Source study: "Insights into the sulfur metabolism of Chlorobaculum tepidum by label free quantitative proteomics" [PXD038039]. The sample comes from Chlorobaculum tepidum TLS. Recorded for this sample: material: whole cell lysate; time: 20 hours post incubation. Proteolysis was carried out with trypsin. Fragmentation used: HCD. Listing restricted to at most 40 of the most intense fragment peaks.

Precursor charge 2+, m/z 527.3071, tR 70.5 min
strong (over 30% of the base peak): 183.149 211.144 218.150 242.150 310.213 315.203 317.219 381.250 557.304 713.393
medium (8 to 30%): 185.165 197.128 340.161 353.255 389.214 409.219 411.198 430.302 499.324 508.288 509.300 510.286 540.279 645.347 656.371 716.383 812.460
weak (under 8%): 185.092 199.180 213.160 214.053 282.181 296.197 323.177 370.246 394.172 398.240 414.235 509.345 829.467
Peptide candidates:
- GALVGVPAGNAK: 0.99
Theoretical neutral mass: 1052.5978 Da | Error: +1.7 ppm | Share of listed intensity explained: 37% | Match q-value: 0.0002 | Taxon: Chlorobaculum tepidum | Measured neutral mass: 1052.600 Da | Specificity: one end was not made by the enzyme | Residues whose order the peaks leave open: G1-L3, P7-A8, G9-N10, A11-K12
Fragment matches: 218.15 = y2+ | 389.21 = y4+ | 557.30 = y6+ | 656.37 = y7+ | 713.39 = y8+ | 812.46 = y9+ | 242.15 = b3+ | 398.24 = b5+ | 540.28 = y6-NH3+ | 370.25 = a5+ | 340.16 = PAGN internal | 411.20 = PAGNA internal